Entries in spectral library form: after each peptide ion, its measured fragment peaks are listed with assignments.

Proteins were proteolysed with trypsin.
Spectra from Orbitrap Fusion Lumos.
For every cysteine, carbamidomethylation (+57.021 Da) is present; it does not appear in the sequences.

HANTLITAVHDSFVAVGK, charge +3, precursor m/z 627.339
110.071   0.934 = imm(H)
120.081   0.182 = imm(F)
129.102   0.390 = y1-H2O
130.086   0.137 = y1-NH3
147.113   0.201 = y1
157.134   0.241
181.108   0.230 = a2
185.129   0.123
186.124   0.171 = y2-H2O
204.134   0.715 = y2
209.103   0.576 = b2
253.093   0.141 = internal HD
303.203   0.300 = y3
305.134   0.116 = b3-H2O
374.239   0.184 = y4
424.193   0.112 = b4
519.269   0.120 = b5-H2O
537.278   0.342 = b5
650.360   0.337 = b6
681.352   0.124
690.355   0.263
707.408   0.195 = y7
733.399   0.355 = b7-H2O
756.371   0.256
804.438   0.310 = b8-H2O
822.442   0.627 = b8
921.521   0.226 = b9
959.495   1.000 = y9
1058.571   0.161 = b10
1069.475   0.149
1173.597   0.340 = b11
1230.651   0.221 = y12
1242.620   0.243 = b12-H2O
1260.631   0.575 = b12
1389.690   0.654 = b13-H2O
1407.692   0.509 = b13
1506.771   0.409 = b14
1524.730   0.271
1577.804   0.341 = b15
1862.970   0.142
Match probability: 0.99

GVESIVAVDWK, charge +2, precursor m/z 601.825
102.055   0.104 = imm(E)
104.053   0.114
110.071   0.119
129.102   1.000 = a2
131.118   0.094
143.118   0.071 = internal VA-CO
147.113   0.121 = y1
157.097   0.423 = b2
159.091   0.100 = imm(W)
171.112   0.094 = internal VA
199.071   0.095 = internal ES-H2O
217.082   0.060 = internal ES
225.123   0.064
242.149   0.223
274.121   0.081
286.139   0.155 = b3
300.191   0.062 = internal SIV
312.155   0.090
333.191   0.689 = y2
355.161   0.234 = b4-H2O
371.230   0.061 = internal SIVA
373.171   0.095 = b4
385.207   0.125 = internal VAVD
411.223   0.089
448.217   0.362 = y3
468.243   0.079 = b5-H2O
472.216   0.062 = internal AVDW
547.287   0.259 = y4
618.323   0.619 = y5
620.305   0.074
717.393   0.878 = y6
735.332   0.144
773.393   0.163
830.479   0.226 = y7
848.418   0.151
917.507   0.383 = y8
961.500   0.312
1028.535   0.082 = y9-H2O
1046.546   0.302 = y9
1071.551   0.095
Match probability: 0.99

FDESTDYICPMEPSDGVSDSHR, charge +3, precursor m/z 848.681
120.081   0.176 = imm(F)
133.043   0.081 = imm(C(cam))
136.076   0.064 = imm(Y)
153.102   0.032
175.119   0.074 = y1
201.105   0.085 = internal PM-CO
217.097   0.044
229.100   0.099 = internal PM
235.107   0.104 = a2
245.077   0.051 = internal DE
263.102   0.145 = b2
279.097   0.043 = internal DY
300.119   0.036 = internal PSD
304.113   0.036 = internal STD
358.143   0.167 = internal PME
380.145   0.061 = internal TDY
389.130   0.102 = internal CPM
392.144   0.052 = b3
399.210   0.220 = y3
415.146   0.036
518.172   0.085 = internal CPME
536.271   0.062
601.268   0.152 = y5
695.250   0.031 = b6
707.303   0.052 = y13²⁺
707.815   0.036
757.357   0.359 = y7
787.322   0.030 = y14²⁺
858.317   0.046 = b7
872.384   0.119 = y8
959.420   0.136 = y9
1038.464   0.053 = y10-H2O
1039.451   0.054 = y10-NH3
1056.469   1.000 = y10
1058.464   0.063
1167.504   0.104 = y11-H2O
1185.512   0.114 = y11
1413.611   0.212 = y13
1415.601   0.036
1573.630   0.042 = y14
Match probability: 0.99

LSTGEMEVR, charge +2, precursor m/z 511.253
102.055   0.022 = imm(E)
110.071   0.022
125.107   0.036
131.081   0.022 = internal TG-CO
143.081   0.022
155.117   0.089
157.133   0.021
159.076   0.075 = internal TG
161.091   0.023 = internal ST-CO
171.076   0.032 = internal ST-H2O
173.128   0.271 = a2
175.119   0.154 = y1
182.080   0.034
183.112   0.059 = b2-H2O
185.128   0.023
189.087   0.031 = internal ST
201.123   0.193 = b2
270.108   0.046 = internal TGE-H2O
274.187   0.304 = y2
284.161   0.061 = b3-H2O
288.118   0.041 = internal TGE
326.135   0.023
327.138   0.027
403.230   0.116 = y3
447.218   0.049
486.267   0.031
534.269   0.420 = y4
645.300   0.026 = y5-H2O
663.312   0.235 = y5
720.332   0.779 = y6
777.354   0.027
803.370   0.192 = y7-H2O
821.380   1.000 = y7
831.367   0.029
872.388   0.415
882.457   0.022
890.394   0.093
890.406   0.041 = y8-H2O
908.412   0.839 = y8
918.394   0.073
Match probability: 0.99

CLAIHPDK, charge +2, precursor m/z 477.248
110.071   0.212 = imm(H)
129.102   0.059 = y1-H2O
130.086   0.051 = y1-NH3
133.043   0.205 = a1
147.113   0.102 = y1
155.118   0.091
161.038   0.074
175.119   0.058
183.112   0.050
201.105   0.059
213.087   0.046 = internal PD
228.116   0.034
229.100   0.148
235.118   0.087 = internal HP
246.127   1.000 = a2
251.150   0.036 = internal IH
262.139   0.113 = y2
274.122   0.173 = b2
304.175   0.092
322.187   0.439 = internal AIH
327.148   0.027 = b3-H2O
332.135   0.050
341.181   0.062 = y3-H2O
345.158   0.271 = b3
350.144   0.035 = internal HPD
359.192   0.617 = y3
407.275   0.029
435.272   0.054 = internal LAIH
460.222   0.042
468.242   0.026 = p-H2O²⁺
496.251   0.161 = y4
534.266   0.042
550.280   0.028
567.306   0.037 = a5
595.303   0.040 = b5
609.333   0.082 = y5
662.358   0.030 = y6-H2O
680.371   0.531 = y6
793.457   0.110 = y7
936.463   0.048
Match probability: 0.99

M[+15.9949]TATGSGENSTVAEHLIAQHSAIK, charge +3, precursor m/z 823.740
110.071   0.208 = imm(H)
112.075   0.101
129.065   0.100
147.112   0.086 = y1
157.097   0.203
185.092   0.160 = b2-CH4SO
212.103   0.076
221.095   0.258 = a2
231.080   0.130 = b2-H2O
238.119   0.086
249.090   1.000 = b2
256.129   0.114 = b3-CH4SO
260.197   0.076 = y2
276.100   0.140
302.117   0.098 = b3-H2O
320.126   0.226 = b3
331.232   0.091 = y3
418.265   0.190 = y4
555.327   0.234 = y5
559.325   0.089 = y10²⁺
608.313   0.078
683.386   0.086 = y6
754.421   0.478 = y7
867.507   0.450 = y8
952.992   0.147 = y18²⁺
953.501   0.239 = y18²⁺ 13C
980.589   0.301 = y9
996.514   0.077 = y19²⁺
996.997   0.150
1117.640   0.299 = y10
1246.685   0.244 = y11
1317.717   0.229 = y12
1319.720   0.085
1604.875   0.150 = y15
1718.902   0.228 = y16
2049.019   0.616 = y20
2133.066   0.154 = y21-NH3
2150.079   0.527 = y21
2204.139   0.166
2221.118   0.314 = y22
Match probability: 0.99